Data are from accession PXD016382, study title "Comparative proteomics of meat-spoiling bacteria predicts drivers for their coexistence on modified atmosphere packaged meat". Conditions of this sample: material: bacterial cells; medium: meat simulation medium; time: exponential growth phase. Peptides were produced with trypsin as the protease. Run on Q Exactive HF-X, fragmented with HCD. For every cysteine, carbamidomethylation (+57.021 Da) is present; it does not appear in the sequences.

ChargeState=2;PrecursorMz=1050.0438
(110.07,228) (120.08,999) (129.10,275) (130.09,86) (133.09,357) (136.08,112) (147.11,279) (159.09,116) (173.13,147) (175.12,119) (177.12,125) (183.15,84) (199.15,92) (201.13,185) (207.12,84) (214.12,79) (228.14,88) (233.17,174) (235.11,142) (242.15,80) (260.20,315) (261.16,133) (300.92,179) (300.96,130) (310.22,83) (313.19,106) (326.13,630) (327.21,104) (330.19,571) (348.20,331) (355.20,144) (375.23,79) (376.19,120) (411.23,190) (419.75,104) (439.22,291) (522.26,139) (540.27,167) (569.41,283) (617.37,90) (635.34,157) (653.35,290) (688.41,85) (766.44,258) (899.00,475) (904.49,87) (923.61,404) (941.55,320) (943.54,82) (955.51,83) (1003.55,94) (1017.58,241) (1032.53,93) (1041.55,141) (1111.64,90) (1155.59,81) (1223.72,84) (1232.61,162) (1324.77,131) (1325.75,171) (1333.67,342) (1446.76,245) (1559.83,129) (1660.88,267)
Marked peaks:
y1: 147.11
y2: 260.20
y3: 375.23
y5: 617.37
y6: 688.41
y8: 904.49
y9: 1003.55
y11: 1232.61
y12: 1333.67
y13: 1446.76
y14: 1559.83
y15: 1660.88
b3: 326.13
b4: 439.22
b5: 540.27
b6: 653.35
b7: 766.44
y1-H2O: 129.10
y1-NH3: 130.09
b5-H2O: 522.26
b6-H2O: 635.34
a4: 411.23
precursor-NH3++: 1041.55
imm. H: 110.07
Assignment: MGHITLLTNDVESALEDLK
Probability: 90%
Also possible: -
Modifications: none
Monoisotopic mass: 2098.0616 Da
Precursor error: +5.4 ppm
Share of listed intensity explained: 40%
Cleavages seen: 13 of 18
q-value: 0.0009
Source protein: N5-carboxyaminoimidazole ribonucleotide synthase (purK, A0A1D2K8D7)
Organism: Brochothrix thermosphacta
Stretches of unproven order: M1-H3, N9-D10, E12-S13, L15-E16